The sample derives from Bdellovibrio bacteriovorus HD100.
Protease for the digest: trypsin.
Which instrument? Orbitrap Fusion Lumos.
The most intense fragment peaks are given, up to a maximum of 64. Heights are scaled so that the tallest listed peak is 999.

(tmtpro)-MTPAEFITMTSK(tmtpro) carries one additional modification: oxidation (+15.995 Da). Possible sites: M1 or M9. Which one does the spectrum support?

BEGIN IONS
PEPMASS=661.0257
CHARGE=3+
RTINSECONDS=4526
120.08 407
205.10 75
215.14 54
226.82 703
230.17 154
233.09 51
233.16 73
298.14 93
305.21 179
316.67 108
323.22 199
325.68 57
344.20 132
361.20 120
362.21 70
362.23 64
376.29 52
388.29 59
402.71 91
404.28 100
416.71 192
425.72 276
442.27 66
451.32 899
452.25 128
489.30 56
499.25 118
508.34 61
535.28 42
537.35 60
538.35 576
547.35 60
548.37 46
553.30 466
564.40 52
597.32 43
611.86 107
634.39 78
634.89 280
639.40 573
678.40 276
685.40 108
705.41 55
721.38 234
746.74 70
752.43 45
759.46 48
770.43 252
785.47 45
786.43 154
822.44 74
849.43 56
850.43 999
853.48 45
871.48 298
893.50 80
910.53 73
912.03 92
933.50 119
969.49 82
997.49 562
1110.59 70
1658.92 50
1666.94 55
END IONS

M1 fits b2 at 553.30, b5 at 850.43 and b6 at 997.49; the alternative, M9, fails to. The site is M1, that is, (tmtpro)-M(ox)TPAEFITMTSK(tmtpro).

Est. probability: 0.99
Assigned peaks: 120.08 is F immonium, 205.10 is int(TM-CO), 215.14 is int(IT), 233.09 is int(TM), 298.14 is int(PAE), 305.21 is intact tag, 344.20 is int(FIT-H2O), 362.21 is int(FIT), 451.32 is y1, 452.25 is b1, 489.30 is b2-CH4SO, 535.28 is b2-H2O, 538.35 is y2, 553.30 is b2, 639.40 is y3, 721.38 is b4, 752.43 is y4-H2O, 770.43 is y4, 786.43 is b5-CH4SO, 822.44 is a5, 850.43 is b5, 853.48 is y5-H2O, 871.48 is y5, 933.50 is b6-CH4SO, 969.49 is a6, 997.49 is b6, 1110.59 is b7